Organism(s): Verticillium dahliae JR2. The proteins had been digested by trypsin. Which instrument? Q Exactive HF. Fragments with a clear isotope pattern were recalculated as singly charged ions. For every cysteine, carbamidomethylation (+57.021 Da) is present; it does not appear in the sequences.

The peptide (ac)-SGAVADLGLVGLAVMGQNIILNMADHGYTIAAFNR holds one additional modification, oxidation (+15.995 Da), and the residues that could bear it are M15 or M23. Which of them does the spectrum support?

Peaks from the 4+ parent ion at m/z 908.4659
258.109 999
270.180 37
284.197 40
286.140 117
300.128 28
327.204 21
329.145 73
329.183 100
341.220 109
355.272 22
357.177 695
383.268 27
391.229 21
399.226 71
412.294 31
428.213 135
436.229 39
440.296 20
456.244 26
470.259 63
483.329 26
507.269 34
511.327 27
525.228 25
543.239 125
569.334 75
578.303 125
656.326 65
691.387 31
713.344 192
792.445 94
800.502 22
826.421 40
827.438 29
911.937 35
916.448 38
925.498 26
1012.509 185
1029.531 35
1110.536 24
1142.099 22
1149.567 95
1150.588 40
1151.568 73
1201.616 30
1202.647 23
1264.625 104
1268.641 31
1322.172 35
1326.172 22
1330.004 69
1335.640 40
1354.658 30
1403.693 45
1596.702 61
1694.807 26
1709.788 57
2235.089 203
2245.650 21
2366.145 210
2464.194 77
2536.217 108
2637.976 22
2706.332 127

The modification is located at M23, i.e. (ac)-SGAVADLGLVGLAVMGQNIILNM(ox)ADHGYTIAAFNR. Looking at y14+ at 1596.702, y15+ at 1709.788 and y20+ at 2235.089, the match is with M23, not with M15.

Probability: 99%
Identified fragments:
b3+	258.109
b4+	357.177
y21+	2366.145
y20+	2235.089
b8+	713.344
y9+	1012.509
b5+	428.213
y25+	2706.332
b6+	543.239
y5+	578.303
int. VAD	286.140
int. NII	341.220
y23+	2536.217
y11+	1264.625
a4+	329.183
y10+	1149.567
y7+	792.445
b7+	656.326
y14+	1596.702
y15+	1709.788
b9+	826.421
y12+	1335.640
int. LGL	284.197
y3+	436.229
int. GLV	270.180
y16++	911.937
y4+	507.269
y23++	1268.641
y6+	691.387
int. GQN	300.128
b10+	925.498
b6-H2O+	525.228
int. GLVG	327.204